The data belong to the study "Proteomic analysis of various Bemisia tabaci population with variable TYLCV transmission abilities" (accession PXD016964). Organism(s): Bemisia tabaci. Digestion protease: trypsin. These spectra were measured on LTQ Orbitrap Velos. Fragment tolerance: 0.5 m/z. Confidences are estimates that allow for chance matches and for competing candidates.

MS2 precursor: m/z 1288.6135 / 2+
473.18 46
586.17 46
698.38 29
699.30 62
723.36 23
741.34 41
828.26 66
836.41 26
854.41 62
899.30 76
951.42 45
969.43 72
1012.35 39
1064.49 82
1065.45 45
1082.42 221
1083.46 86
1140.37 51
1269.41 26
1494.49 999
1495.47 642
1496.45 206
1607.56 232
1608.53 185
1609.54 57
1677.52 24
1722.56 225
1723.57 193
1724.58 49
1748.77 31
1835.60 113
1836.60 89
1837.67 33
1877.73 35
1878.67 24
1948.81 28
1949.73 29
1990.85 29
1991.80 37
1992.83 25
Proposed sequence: GVDLDQLLDLPQEQLAELLC[+45.9877]C[+45.9877]R
Match confidence: 99%
Calculated mass: 2575.2154 Da | Explained intensity: 89% | Cleavages seen: 13 of 21 | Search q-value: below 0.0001 | Taxon: Bemisia tabaci | Measured neutral mass: 2575.212 Da | Residues the ladder does not order: G1-Q6, P11-Q12, C20-R22
Ion assignments: [(473.18, "y_3"), (586.17, "y_4"), (699.30, "y_5"), (828.26, "y_6"), (899.30, "y_7"), (1012.35, "y_8"), (1140.37, "y_9"), (1269.41, "y_10"), (1494.49, "y_12"), (1607.56, "y_13"), (1722.56, "y_14"), (1835.60, "y_15"), (1948.81, "y_16"), (741.34, "b_7"), (854.41, "b_8"), (969.43, "b_9"), (1082.42, "b_10"), (1748.77, "b_16"), (1877.73, "b_17"), (1990.85, "b_18"), (723.36, "b_7-H2O"), (836.41, "b_8-H2O"), (951.42, "b_9-H2O"), (1064.49, "b_10-H2O"), (1083.46, "b_10 13C"), (1495.47, "y_12 13C"), (1608.53, "y_13 13C"), (1723.57, "y_14 13C"), (1836.60, "y_15 13C"), (1878.67, "b_17 13C"), (1949.73, "y_16 13C"), (1991.80, "b_18 13C")]